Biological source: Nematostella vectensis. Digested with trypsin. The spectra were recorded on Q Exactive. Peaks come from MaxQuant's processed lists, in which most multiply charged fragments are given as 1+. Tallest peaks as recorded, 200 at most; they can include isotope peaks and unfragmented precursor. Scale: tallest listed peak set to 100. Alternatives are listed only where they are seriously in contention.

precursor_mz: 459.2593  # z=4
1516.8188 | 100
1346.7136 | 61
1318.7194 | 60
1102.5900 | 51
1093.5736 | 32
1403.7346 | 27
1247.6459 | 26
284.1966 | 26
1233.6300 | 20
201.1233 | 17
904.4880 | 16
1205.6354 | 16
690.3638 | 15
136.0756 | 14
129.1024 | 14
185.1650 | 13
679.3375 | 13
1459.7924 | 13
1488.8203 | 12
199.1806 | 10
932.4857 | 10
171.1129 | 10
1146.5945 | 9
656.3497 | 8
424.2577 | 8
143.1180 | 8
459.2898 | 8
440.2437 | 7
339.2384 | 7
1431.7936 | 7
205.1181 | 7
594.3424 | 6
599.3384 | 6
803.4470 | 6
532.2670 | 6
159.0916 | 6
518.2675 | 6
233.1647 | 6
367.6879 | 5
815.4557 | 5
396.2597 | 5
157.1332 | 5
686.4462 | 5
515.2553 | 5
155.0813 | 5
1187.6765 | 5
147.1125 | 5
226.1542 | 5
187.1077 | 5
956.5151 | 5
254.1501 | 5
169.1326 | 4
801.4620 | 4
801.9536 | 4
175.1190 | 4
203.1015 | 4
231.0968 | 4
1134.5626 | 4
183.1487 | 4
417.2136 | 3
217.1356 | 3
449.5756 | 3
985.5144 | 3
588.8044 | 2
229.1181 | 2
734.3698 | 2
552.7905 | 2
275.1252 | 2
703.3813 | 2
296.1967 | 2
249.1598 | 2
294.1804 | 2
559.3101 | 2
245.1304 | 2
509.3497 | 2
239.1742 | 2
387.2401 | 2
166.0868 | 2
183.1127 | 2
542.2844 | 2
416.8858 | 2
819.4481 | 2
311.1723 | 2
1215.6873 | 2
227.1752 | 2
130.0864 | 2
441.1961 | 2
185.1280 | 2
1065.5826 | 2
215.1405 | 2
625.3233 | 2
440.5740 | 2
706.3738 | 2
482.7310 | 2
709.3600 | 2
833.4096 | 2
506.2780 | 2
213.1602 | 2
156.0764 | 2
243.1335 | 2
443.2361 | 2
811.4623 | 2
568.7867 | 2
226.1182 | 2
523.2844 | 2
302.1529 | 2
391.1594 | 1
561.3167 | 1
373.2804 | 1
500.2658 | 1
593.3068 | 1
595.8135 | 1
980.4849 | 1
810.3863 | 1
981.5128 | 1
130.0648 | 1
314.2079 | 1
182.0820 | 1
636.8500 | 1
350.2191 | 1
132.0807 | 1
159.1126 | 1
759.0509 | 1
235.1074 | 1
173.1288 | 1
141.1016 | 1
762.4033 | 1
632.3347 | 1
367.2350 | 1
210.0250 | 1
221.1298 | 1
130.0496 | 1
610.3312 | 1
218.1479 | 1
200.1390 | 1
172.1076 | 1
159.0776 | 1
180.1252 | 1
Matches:
  IGIMPGHIHHPGVIGIVS, probability 0.99
Modified residues: none
Chemical formula: C84H136N24O20S
Calculated monoisotopic mass: 1833.0083 Da
Error: -0.1 ppm
Explained intensity: 45%
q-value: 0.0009
Source protein: Succinate--CoA ligase [ADP/GDP-forming] subunit alpha, mitochondrial (NEMVEDRAFT_v1g246109, A7SLY9)
Location: 163-180
Organism: Nematostella vectensis
Fragment ions: 205.1181 = y2; 171.1129 = b2; 284.1966 = b3; 706.3738 = b7; 819.4481 = b8; 956.5151 = b9; 1093.5736 = b10; 595.8135 = b11++; 1247.6459 = b12; 1346.7136 = b13; 449.5756 = b13+++; 1459.7924 = b14; 1516.8188 = b15; 506.2780 = b15+++; 815.4557 = b16++; 187.1077 = y2-H2O; 143.1180 = a2; 1065.5826 = a10; 1318.7194 = a13; 1431.7936 = a14; 1488.8203 = a15; 254.1501 = internal PGV; 302.1529 = internal GIM; 367.2350 = internal PGVI; 424.2577 = internal PGVIG; 542.2844 = internal PGHIH; 679.3375 = internal PGHIHH